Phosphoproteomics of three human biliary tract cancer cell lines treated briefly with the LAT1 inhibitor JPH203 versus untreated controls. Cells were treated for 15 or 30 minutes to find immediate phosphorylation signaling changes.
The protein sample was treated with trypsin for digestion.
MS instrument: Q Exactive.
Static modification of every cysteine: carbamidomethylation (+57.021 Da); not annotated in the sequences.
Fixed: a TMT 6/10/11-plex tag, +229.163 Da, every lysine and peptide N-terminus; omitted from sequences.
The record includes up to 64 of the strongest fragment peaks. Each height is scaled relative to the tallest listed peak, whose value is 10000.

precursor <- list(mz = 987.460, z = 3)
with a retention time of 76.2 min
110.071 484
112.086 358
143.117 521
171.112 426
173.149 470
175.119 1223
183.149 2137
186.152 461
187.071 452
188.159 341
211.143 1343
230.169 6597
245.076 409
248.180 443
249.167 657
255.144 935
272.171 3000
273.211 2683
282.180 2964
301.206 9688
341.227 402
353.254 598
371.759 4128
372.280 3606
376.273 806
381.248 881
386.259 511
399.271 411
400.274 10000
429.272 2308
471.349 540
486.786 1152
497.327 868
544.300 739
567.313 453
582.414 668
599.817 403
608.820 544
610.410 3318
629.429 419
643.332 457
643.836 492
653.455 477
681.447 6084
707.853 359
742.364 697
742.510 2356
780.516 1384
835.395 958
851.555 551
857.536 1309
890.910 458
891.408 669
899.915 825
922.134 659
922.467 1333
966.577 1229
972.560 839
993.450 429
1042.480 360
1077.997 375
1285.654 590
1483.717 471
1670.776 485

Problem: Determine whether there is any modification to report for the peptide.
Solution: Modified: yes (phosphorylation on S12 and phosphorylation on S14).

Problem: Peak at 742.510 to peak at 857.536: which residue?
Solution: The peaks are 115.026 apart, matching aspartate (D) with residue mass 115.027.

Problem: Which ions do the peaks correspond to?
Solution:
mz,ion
175.119,y1
272.171,y2
629.429,y3
742.510,y4
371.759,y4 2+
857.536,y5
429.272,y5 2+
972.560,y6
486.786,y6 2+
544.300,y7 2+
608.820,y8 2+
301.206,b1
400.274,b2
497.327,b3
610.410,b4
681.447,b5
780.516,b6
851.555,b7
966.577,b8
255.144,y2-NH3
599.817,y8-H2O 2+
1285.654,y9-H3PO4
643.332,y9-H3PO4 2+
707.853,y10-H3PO4 2+
273.211,a1
372.280,a2
582.414,a4
653.455,a5
143.117,internal-AV-CO
171.112,internal-AV
183.149,internal-PI-CO
187.071,internal-AD
211.143,internal-PI
245.076,internal-DE
282.180,internal-PIA
381.248,internal-VPIA
471.349,internal-LK
567.313,internal-PIAVAD
112.086,Imm-R-NH3
230.169,cleaved tag
643.836,y9-H3PO4 2+ iso1

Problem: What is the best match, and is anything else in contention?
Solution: AVPIAVADEGES(ph)ES(ph)EDDDLKPR
Probability correct: 0.99
Alternatives: n/a

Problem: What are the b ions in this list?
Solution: b1, b2, b3, b4, b5, b6, b7 and b8.

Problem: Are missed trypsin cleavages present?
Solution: There are none.